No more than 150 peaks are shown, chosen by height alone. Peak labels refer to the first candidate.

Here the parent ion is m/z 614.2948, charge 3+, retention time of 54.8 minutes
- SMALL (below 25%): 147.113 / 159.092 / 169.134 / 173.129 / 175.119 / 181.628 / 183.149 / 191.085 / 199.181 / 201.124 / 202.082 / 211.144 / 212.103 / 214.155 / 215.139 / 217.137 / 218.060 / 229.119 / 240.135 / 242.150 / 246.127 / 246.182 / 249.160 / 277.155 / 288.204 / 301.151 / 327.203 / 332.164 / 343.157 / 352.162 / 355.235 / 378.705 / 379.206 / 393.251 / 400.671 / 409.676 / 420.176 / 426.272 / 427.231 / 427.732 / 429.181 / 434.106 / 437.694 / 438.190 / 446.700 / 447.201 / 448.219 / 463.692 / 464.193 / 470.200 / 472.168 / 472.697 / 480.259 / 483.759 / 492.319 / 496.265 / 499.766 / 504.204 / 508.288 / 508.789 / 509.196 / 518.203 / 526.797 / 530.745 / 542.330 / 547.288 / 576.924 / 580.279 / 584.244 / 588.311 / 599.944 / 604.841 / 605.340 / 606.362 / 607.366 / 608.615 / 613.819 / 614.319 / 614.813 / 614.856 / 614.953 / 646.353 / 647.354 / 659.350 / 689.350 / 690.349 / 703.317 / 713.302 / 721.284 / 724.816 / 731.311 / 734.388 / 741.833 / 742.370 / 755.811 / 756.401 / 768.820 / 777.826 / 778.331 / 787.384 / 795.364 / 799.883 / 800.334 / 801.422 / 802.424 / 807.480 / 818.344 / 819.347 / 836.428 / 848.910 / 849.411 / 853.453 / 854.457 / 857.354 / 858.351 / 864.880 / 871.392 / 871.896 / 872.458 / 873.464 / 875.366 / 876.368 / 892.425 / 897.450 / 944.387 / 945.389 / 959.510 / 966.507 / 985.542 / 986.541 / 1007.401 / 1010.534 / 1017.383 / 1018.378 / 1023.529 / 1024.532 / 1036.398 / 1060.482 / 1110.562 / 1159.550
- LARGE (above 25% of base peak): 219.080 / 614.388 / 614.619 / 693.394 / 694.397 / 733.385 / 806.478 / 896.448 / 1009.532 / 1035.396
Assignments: 147.113 y1; 246.182 y2; 393.251 y3; 492.319 y4; 606.362 y5; 693.394 y6; 806.478 y7; 966.507 y8; 483.759 y8^2; 1023.529 y9; 1110.562 y10; 848.910 y15^2; 470.200 b5; 584.244 b6; 731.311 b7; 818.344 b8; 409.676 b8^2; 875.366 b9; 438.190 b9^2; 1035.396 b10; 518.203 b10^2; 724.816 b14^2; 713.302 b7-H2O; 800.334 b8-H2O; 400.671 b8-H2O^2; 857.354 b9-H2O; 429.181 b9-H2O^2; 1017.383 b10-H2O; 1018.378 b10-NH3; 509.196 b10-H2O^2; 703.317 a7; 1007.401 a10; 608.615 p-NH3^3; 301.151 SNV internal; 448.219 SNVF internal; 607.366 y5+i; 694.397 y6+i; 807.480 y7+i; 819.347 b8+i; 849.411 y15^2+i; 858.351 b9-H2O+i; 876.368 b9+i; 1024.532 y9+i; 1036.398 b10+i
Match: SGTSHNFSGC(+57.02)ISNVFVK
Confidence: very strong, 99%
Theoretical neutral mass: 1839.8574 Da
Error: +2.8 ppm
Matched intensity: 38%
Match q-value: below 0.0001
Residues the ladder does not order: S1-G2, T3-H5

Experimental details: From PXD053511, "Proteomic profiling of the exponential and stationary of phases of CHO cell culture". Species sampled: Cricetulus griseus. Sample conditions: strain: CHO-K1GS (non-antibody producing); material: cell pellet; medium: CD FortiCHO with 4 mM L-glutamine; treatment: cycloheximide before harvest; dose: 100 µg/ml for 5 min; time: 96 h (exponential phase). The peptides come from proteins digested with trypsin. Note that the data were acquired on Orbitrap Eclipse with HCD fragmentation.